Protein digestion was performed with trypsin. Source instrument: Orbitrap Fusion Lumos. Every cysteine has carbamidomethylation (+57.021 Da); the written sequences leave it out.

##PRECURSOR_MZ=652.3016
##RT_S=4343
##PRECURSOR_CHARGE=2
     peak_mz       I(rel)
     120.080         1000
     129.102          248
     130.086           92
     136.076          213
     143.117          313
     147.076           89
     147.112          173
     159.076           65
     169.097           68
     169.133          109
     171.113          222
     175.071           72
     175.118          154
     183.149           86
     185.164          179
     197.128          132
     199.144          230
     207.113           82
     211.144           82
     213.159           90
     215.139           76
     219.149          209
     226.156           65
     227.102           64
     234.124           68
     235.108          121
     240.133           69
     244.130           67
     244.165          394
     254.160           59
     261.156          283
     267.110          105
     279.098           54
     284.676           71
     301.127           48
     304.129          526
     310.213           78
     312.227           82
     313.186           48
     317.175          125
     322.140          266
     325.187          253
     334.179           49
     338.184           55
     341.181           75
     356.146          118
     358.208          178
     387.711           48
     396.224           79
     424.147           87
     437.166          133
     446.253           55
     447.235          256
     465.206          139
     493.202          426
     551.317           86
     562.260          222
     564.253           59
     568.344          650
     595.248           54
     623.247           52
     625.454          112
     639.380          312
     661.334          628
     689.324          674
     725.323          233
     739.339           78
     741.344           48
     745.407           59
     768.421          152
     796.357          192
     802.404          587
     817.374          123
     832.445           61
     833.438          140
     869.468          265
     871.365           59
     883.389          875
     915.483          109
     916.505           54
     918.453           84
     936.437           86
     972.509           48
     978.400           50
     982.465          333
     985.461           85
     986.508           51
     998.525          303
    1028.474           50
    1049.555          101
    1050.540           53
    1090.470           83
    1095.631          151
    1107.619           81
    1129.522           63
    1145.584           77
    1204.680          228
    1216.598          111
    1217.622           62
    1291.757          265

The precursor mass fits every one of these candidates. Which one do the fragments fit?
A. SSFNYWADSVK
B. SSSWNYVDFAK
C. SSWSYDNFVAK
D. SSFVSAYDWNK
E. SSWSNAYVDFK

Option D. Matched b and y fragment ions: 5 for A, 3 for B, 3 for C, 11 for D and 3 for E.

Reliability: 99%
Assignments: 147.112 y1; 261.156 y2; 447.235 y3; 562.260 y4; 725.323 y5; 796.357 y6; 883.389 y7; 982.465 y8; 1129.522 y9; 175.071 b2; 322.140 b3; 129.102 y1-H2O; 130.086 y1-NH3; 244.130 y2-NH3; 304.129 b3-H2O; 147.076 a2; 437.166 int. SAYD; 120.080 F immonium; 136.076 Y immonium